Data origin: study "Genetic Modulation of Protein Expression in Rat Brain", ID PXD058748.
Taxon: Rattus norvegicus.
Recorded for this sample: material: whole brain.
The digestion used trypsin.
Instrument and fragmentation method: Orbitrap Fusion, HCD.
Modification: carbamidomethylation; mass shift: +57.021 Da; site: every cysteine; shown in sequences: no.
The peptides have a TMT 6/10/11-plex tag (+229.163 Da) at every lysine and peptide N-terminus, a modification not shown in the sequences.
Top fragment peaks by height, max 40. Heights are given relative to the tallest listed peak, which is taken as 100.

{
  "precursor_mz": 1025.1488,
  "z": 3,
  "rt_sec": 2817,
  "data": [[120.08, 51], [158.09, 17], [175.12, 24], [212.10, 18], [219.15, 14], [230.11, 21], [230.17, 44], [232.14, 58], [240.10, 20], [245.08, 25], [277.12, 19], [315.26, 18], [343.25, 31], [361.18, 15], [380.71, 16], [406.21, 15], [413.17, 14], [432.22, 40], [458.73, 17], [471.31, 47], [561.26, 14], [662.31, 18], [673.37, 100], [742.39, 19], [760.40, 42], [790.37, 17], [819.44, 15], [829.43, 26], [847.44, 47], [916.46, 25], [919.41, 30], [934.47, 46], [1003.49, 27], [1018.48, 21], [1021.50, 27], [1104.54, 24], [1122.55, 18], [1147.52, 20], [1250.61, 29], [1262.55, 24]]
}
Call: LQSDSSSSTQVFESVDEVEQTEAEGR (almost certain)
PTMs: only the fixed ones; Molecular formula: C123[13C]4H202N33[15N]O54; Matched intensity: 91%; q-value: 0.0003
Peak assignments:
- 120.08: Imm-F
- 158.09: y1-NH3+
- 175.12: y1+
- 212.10: internal-TQ-H2O
- 230.11: internal-TQ
- 230.17: cleaved tag
- 232.14: y2+
- 245.08: internal-DE
- 277.12: internal-FE
- 315.26: a1+
- 343.25: b1+
- 361.18: y3+
- 432.22: y4+
- 471.31: b2+
- 561.26: y5+
- 662.31: y6+
- 673.37: b4+
- 742.39: b5-H2O+
- 760.40: b5+
- 790.37: y7+
- 819.44: a6+
- 829.43: b6-H2O+
- 847.44: b6+
- 916.46: b7-H2O+
- 919.41: y8+
- 934.47: b7+
- 1003.49: b8-H2O+
- 1018.48: y9+
- 1021.50: b8+
- 1104.54: b9-H2O+
- 1122.55: b9+
- 1147.52: y10+
- 1250.61: b10+
- 1262.55: y11+